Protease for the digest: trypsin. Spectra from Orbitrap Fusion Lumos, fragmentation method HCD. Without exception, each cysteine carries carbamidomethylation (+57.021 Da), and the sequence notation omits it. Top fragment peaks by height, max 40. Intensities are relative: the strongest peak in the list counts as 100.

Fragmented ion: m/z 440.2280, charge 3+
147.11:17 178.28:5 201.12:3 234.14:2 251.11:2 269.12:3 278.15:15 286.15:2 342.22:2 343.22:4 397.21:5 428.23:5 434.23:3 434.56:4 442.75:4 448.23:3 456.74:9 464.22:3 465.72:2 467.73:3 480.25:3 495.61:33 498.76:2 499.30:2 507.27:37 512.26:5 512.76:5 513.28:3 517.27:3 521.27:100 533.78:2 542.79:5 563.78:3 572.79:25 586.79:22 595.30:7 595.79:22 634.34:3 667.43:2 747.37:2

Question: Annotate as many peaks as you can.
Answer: y1 +K (147.11), y2 +M (278.15), y4 +GE (464.22), y7++ +QWR (467.73), y8++ +V (517.27), y9+++ +R (397.21), b2 +ER (286.15), b4 +VQ (513.28), b6++ +WR (428.23), b7++ +G (456.74), b8++ +E (521.27), b9++ +M (586.79), b2-NH3 (269.12), b7-NH3++ (448.23), b8-H2O++ (512.26), b8-NH3++ (512.76), parent-H2O+++ (434.23), parent-H2O+++ M+1 (434.56)

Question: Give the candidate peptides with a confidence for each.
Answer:
- ERVQWRGEMK, probability 99%